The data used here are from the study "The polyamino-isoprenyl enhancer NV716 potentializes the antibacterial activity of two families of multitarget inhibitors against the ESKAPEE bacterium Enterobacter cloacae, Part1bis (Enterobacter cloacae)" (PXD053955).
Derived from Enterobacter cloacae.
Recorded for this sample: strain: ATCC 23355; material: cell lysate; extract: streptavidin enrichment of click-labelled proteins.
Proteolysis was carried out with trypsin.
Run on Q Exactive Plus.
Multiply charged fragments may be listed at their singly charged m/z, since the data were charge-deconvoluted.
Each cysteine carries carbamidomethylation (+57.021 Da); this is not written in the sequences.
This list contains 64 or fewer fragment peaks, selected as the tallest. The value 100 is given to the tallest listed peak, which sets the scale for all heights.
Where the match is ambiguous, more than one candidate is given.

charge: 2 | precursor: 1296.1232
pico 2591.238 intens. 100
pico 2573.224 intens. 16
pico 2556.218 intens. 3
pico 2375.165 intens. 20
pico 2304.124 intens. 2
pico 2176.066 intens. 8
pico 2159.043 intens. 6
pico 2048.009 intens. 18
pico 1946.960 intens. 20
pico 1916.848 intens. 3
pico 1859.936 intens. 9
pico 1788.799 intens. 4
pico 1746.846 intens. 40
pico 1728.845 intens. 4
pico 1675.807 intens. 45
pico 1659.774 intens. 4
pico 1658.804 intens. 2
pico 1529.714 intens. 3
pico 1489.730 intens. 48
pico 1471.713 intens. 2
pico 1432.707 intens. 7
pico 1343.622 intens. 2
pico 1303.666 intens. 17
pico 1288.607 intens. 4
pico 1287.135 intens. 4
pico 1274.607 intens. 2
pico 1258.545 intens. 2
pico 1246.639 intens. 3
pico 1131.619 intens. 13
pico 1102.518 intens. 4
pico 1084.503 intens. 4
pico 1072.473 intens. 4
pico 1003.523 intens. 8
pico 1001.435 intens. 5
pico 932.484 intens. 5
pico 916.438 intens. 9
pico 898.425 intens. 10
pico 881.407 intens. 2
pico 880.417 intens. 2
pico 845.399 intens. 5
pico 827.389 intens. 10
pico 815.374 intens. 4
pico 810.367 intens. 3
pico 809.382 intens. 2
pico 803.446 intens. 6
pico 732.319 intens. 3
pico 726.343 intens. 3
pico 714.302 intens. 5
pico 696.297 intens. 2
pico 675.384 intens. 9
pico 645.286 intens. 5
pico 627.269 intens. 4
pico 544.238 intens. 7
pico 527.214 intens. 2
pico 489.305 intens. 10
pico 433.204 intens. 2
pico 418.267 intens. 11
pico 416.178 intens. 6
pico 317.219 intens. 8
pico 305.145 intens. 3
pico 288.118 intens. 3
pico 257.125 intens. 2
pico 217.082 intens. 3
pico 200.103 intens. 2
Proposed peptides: {"TDAQQTSLAWGEGDKAEQWATGLK": 0.99}
Mods: none
Mass error: +0.7 ppm
Share of listed intensity explained: 88%
Bond coverage: 20 of 23
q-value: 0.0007
Residues the ladder does not order: T1-D2, G22-K24
Fragment matches: 200.103 (AQ internal); 217.082 (b2); 257.125 (QQ internal); 288.118 (b3); 317.219 (y3); 416.178 (b4); 418.267 (y4); 489.305 (y5); 527.214 (b5-NH3); 544.238 (b5); 627.269 (b6-H2O); 645.286 (b6); 675.384 (y6); 714.302 (b7-H2O); 732.319 (b7); 803.446 (y7); 827.389 (b8-H2O); 845.399 (b8); 898.425 (b9-H2O); 916.438 (b9); 932.484 (y8); 1003.523 (y9); 1084.503 (b10-H2O); 1102.518 (b10); 1131.619 (y10); 1246.639 (y11); 1303.666 (y12); 1432.707 (y13); 1471.713 (y14-H2O); 1489.730 (y14); 1659.774 (b16); 1675.807 (y15); 1728.845 (y16-H2O); 1746.846 (y16); 1788.799 (b17); 1859.936 (y17); 1916.848 (b18); 1946.960 (y18); 2048.009 (y19); 2159.043 (y20-NH3); 2176.066 (y20); 2304.124 (y21); 2375.165 (y22); 2591.238 (precursor)